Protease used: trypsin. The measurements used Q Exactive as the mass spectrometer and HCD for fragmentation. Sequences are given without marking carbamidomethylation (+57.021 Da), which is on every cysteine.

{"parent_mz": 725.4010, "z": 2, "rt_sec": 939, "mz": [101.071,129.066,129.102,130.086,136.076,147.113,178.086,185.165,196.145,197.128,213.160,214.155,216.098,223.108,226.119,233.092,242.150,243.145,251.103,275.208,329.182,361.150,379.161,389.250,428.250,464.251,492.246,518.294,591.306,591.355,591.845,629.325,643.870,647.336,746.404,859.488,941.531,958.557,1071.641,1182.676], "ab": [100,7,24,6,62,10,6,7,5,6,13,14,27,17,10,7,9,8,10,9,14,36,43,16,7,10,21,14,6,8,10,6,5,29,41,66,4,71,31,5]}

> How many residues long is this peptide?
The peptide is 12 residues long.

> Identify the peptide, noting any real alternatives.
YSQIVLVEENKK, 0.99

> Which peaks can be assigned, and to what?
101.071 imm Q | 129.102 y1-H2O | 130.086 y1-NH3 | 136.076 imm Y | 147.113 y1 | 185.165 int(IV-CO) | 213.160 int(IV) | 214.155 int(QI-CO) | 216.098 int(SQ) | 223.108 a2 | 233.092 b2-H2O | 242.150 int(QI) | 243.145 int(NK) | 251.103 b2 | 275.208 y2 | 329.182 int(SQI) | 361.150 b3-H2O | 379.161 b3 | 389.250 y3 | 428.250 int(SQIV) | 464.251 a4 | 492.246 b4 | 518.294 y4 | 591.845 y10-NH3++ | 629.325 y5-H2O | 643.870 y11++ | 647.336 y5 | 746.404 y6 | 859.488 y7 | 941.531 y8-NH3 | 958.557 y8 | 1071.641 y9 | 1182.676 y10-NH3

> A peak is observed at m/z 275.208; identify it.
m/z 275.208, ion y2, the last 2 residues (KK), charge 1+.

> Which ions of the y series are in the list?
y1, y2, y3, y4, y5, y6, y7, y8, y9 and y11.

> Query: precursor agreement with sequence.
m/z (calc) = 725.4010; error = 0.0 ppm.